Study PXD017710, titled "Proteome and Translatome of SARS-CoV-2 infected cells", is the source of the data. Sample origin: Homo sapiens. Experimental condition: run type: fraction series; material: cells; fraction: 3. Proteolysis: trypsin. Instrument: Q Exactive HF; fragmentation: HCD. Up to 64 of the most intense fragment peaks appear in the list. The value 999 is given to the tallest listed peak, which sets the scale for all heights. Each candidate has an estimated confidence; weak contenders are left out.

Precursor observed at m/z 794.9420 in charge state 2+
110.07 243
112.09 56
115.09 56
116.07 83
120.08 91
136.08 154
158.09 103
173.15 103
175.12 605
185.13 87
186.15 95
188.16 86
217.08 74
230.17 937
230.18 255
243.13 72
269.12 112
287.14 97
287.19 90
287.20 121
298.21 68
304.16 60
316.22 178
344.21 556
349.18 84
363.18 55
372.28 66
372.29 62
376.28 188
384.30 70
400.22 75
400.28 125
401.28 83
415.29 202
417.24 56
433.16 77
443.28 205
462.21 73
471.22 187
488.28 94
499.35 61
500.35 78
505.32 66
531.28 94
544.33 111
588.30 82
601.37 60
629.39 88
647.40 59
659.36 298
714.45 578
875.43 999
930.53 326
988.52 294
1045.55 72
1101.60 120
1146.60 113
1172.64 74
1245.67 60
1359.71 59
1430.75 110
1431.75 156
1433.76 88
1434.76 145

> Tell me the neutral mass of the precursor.
1587.869 Da; that is (m/z − 1.00728) times 2.

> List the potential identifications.
  [TMT6plex]-NVTDTDILALER (prob. 0.99)

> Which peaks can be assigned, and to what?
| m/z | ion |
|---|---|
| 112.09 | imm(R-17) |
| 158.09 | y1-17 |
| 175.12 | y1 |
| 185.13 | LA internal |
| 217.08 | TD internal |
| 230.17 | tag ion |
| 243.13 | LE internal |
| 287.14 | y2-17 |
| 298.21 | ILA internal |
| 304.16 | y2 |
| 316.22 | a1 |
| 344.21 | b1 |
| 400.22 | y3-17 |
| 415.29 | a2 |
| 417.24 | y3 |
| 433.16 | TDTD internal |
| 443.28 | b2 |
| 488.28 | y4 |
| 544.33 | b3 |
| 601.37 | y5 |
| 659.36 | b4 |
| 714.45 | y6 |
| 875.43 | b6 |
| 930.53 | y8 |
| 988.52 | b7 |
| 1045.55 | y9 |
| 1101.60 | b8 |
| 1146.60 | y10 |
| 1172.64 | b9 |
| 1245.67 | y11 |

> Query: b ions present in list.
b1, b2, b3, b4, b6, b7, b8 and b9.

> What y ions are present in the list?
y1, y2, y3, y4, y5, y6, y8, y9, y10 and y11.